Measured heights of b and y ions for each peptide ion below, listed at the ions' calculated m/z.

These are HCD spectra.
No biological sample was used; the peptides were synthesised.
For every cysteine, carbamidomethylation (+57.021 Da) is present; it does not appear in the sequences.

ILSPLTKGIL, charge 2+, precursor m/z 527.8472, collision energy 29
132.1019; 37 = y1
227.1754; 100 = b2
245.1860; 24 = y2
302.2074; 9 = y3
314.2074; 18 = b3
371.2471; 34 = y7 2+
405.7578; 23 = b8 2+
414.7631; 26 = y8 2+
430.3024; 5 = y4
531.3501; 8 = y5
644.4341; 10 = y6
741.4869; 50 = y7
810.5084; 20 = b8
828.5189; 74 = y8
923.5924; 8 = b9
941.6030; 14 = y9

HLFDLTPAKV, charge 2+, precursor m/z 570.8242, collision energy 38
118.0863; 2 = y1
246.1812; 49 = y2
251.1503; 100 = b2
317.2183; 9 = y3
398.2187; 11 = b3
414.2711; 52 = y4
513.2456; 41 = b4
515.3188; 5 = y5
626.3297; 27 = b5
628.4028; 3 = y6
727.3774; 28 = b6
743.4298; 2 = y7
824.4301; 3 = b7
890.4982; 9 = y8
895.4672; 7 = b8
1003.5823; 4 = y9

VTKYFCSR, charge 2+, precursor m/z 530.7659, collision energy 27
175.1190; 3 = y1
201.1234; 16 = b2
262.1510; 2 = y2
329.2183; 7 = b3
366.6603; 1 = y5 2+
422.1816; 18 = y3
430.7078; 100 = y6 2+
481.2317; 72 = y7 2+
492.2816; 14 = b4
569.2501; 46 = y4
639.3501; 2 = b5
732.3134; 95 = y5
799.3807; 1 = b6
860.4083; 37 = y6
886.4128; 1 = b7
961.4560; 7 = y7

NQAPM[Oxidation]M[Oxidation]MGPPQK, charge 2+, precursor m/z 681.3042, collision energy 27
147.1128; 8 = y1
243.1088; 85 = b2
314.1459; 60 = b3
469.2769; 6 = y4
524.7349; 40 = y9 2+
526.2984; 10 = y5
560.2534; 24 = y10 2+
804.3743; 4 = y7
951.4097; 4 = y8
1048.4624; 100 = y9
1119.4995; 40 = y10

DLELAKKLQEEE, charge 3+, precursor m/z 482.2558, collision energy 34
148.0604; 100 = y1
229.1183; 51 = b2
277.1030; 5 = y2
358.1609; 20 = b3
452.2427; 5 = y7 2+
487.7613; 11 = y8 2+
542.2820; 2 = b5
544.3033; 24 = y9 2+
584.8323; 2 = b10 2+
608.8246; 40 = y10 2+
670.3770; 3 = b6
775.3832; 6 = y6
903.4782; 6 = y7
974.5153; 8 = y8

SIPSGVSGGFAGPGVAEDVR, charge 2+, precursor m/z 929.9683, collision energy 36
175.1190; 23 = y1
201.1234; 8 = b2
274.1874; 100 = y2
389.2143; 9 = y3
442.2296; 2 = b5
518.2569; 3 = y4
589.2940; 14 = y5
745.3839; 5 = y7
829.9103; 4 = y18 2+
842.4366; 24 = y8
899.4581; 49 = y9
970.4952; 32 = y10
1117.5636; 12 = y11
1174.5851; 12 = y12
1231.6066; 22 = y13
1318.6385; 48 = y14
1417.7070; 5 = y15
1474.7285; 6 = y16
1561.7605; 9 = y17
1658.8132; 6 = y18

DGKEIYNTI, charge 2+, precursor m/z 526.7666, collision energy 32
132.1019; 71 = y1
233.1496; 79 = y2
301.1506; 22 = b3
410.6954; 6 = b7 2+
430.1932; 82 = b4
461.2193; 12 = b8 2+
543.2773; 100 = b5
706.3406; 59 = b6
820.3835; 43 = b7
921.4312; 14 = b8

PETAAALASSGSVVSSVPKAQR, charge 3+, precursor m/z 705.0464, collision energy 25
175.1190; 2 = y1
227.1026; 49 = b2
300.1848; 7 = y5 2+
303.1775; 1 = y2
328.1503; 27 = b3
349.7190; 1 = y6 2+
374.2146; 3 = y3
393.2350; 1 = y7 2+
399.1874; 22 = b4
436.7511; 5 = y8 2+
470.2245; 30 = b5
486.2853; 8 = y9 2+
502.3096; 1 = y4
535.8195; 3 = y10 2+
541.2617; 32 = b6
579.3355; 3 = y11 2+
599.3624; 39 = y5
607.8462; 15 = y12 2+
651.3622; 21 = y13 2+
654.3457; 26 = b7
694.8782; 63 = y14 2+
698.4308; 5 = y6
725.3828; 15 = b8
730.3968; 100 = y15 2+
785.4628; 10 = y7
786.9388; 68 = y16 2+
812.4149; 5 = b9
822.4574; 69 = y17 2+
857.9760; 41 = y18 2+
872.4948; 21 = y8
893.4945; 26 = y19 2+
899.4469; 2 = b10
944.0184; 55 = y20 2+
956.4683; 1 = b11
971.5632; 14 = y9
1008.5397; 9 = y21 2+
1043.5004; 2 = b12
1070.6317; 2 = y10
1142.5688; 2 = b13
1157.6637; 1 = y11
1214.6852; 2 = y12
1301.7172; 1 = y13
1388.7493; 2 = y14
1459.7864; 2 = y15

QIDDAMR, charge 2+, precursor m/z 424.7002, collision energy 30
175.1190; 40 = y1
242.1499; 4 = b2
306.1594; 12 = y2
377.1966; 50 = y3
492.2235; 38 = y4
607.2504; 100 = y5
720.3345; 8 = y6

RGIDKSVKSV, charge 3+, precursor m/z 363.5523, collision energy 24
118.0863; 14 = y1
205.1183; 17 = y2
214.1299; 2 = b2
260.1605; 10 = y5 2+
285.6715; 5 = b5 2+
324.2080; 21 = y6 2+
327.2139; 30 = b3
329.1876; 14 = b6 2+
333.2133; 29 = y3
378.7218; 5 = b7 2+
381.7214; 2 = y7 2+
432.2816; 16 = y4
442.2408; 100 = b4
442.7693; 58 = b8 2+
466.7742; 1 = y9 2+
486.2853; 35 = b9 2+
519.3137; 47 = y5
570.3358; 24 = b5
647.4086; 3 = y6
657.3679; 3 = b6
756.4363; 13 = b7
762.4356; 1 = y7

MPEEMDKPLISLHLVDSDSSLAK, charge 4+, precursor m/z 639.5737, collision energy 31
147.1128; 32 = y1
218.1499; 21 = y2
229.1005; 5 = b2
331.2340; 5 = y3
358.1431; 9 = b3
487.1857; 15 = b4
505.2980; 27 = y5
507.9195; 9 = b13 3+
565.6490; 22 = y16 3+
586.3013; 29 = y11 2+
608.3473; 6 = y17 3+
620.3250; 7 = y6
642.8433; 9 = y12 2+
686.3594; 13 = y13 2+
690.3698; 5 = y19 3+
692.8462; 6 = b12 2+
707.3570; 22 = y7
733.2531; 9 = b6
733.3840; 15 = y20 3+
742.9014; 28 = y14 2+
761.3756; 20 = b13 2+
776.3981; 21 = y21 3+
799.4434; 15 = y15 2+
808.7491; 100 = y22 3+
822.3840; 63 = y8
847.9698; 52 = y16 2+
912.0173; 9 = y17 2+
921.4524; 60 = y9
969.5308; 5 = y18 2+
1034.5364; 38 = y10
1035.0510; 9 = y19 2+
1099.5723; 5 = y20 2+
1171.5953; 15 = y11

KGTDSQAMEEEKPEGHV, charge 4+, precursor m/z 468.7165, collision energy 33
118.0863; 35 = y1
186.1237; 7 = b2
255.1452; 16 = y2
269.6346; 6 = y5 2+
287.1714; 8 = b3
309.1481; 8 = b6 2+
312.1666; 15 = y3
333.6821; 10 = y6 2+
344.6667; 6 = b7 2+
398.2034; 10 = y7 2+
402.1983; 40 = b4
441.2092; 6 = y4
462.7247; 17 = y8 2+
489.2303; 36 = b5
527.2460; 76 = y9 2+
538.2620; 100 = y5
592.7662; 61 = y10 2+
617.2889; 44 = b6
628.2848; 35 = y11 2+
666.3569; 20 = y6
688.3260; 40 = b7
795.3995; 15 = y7
924.4421; 12 = y8
1053.4847; 6 = y9

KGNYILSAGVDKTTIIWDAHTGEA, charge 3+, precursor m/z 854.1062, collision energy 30
186.1237; 17 = b2
300.1666; 31 = b3
463.2299; 34 = b4
514.2256; 77 = y5
576.3140; 60 = b5
585.2627; 70 = y6
674.3670; 54 = b13 2+
689.3981; 74 = b6
700.2897; 47 = y7
724.8908; 48 = b14 2+
776.4301; 45 = b7
847.4672; 22 = b8
886.3690; 100 = y8
904.4887; 45 = b9
988.5280; 20 = b18 2+
999.4531; 84 = y9
1003.5571; 48 = b10
1112.5371; 26 = y10
1118.5841; 75 = b11
1213.5848; 32 = y11
1216.6083; 26 = y23 2+
1246.6790; 24 = b12

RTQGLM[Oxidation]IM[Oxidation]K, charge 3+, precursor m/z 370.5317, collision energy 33
147.1128; 25 = y1
193.6110; 6 = b3 2+
222.1217; 4 = b4 2+
258.1561; 19 = b2
294.1482; 24 = y2
386.2146; 17 = b3
407.2323; 11 = y3
443.2361; 100 = b4
554.2676; 14 = y4
556.3202; 21 = b5
667.3517; 2 = y5
703.3556; 3 = b6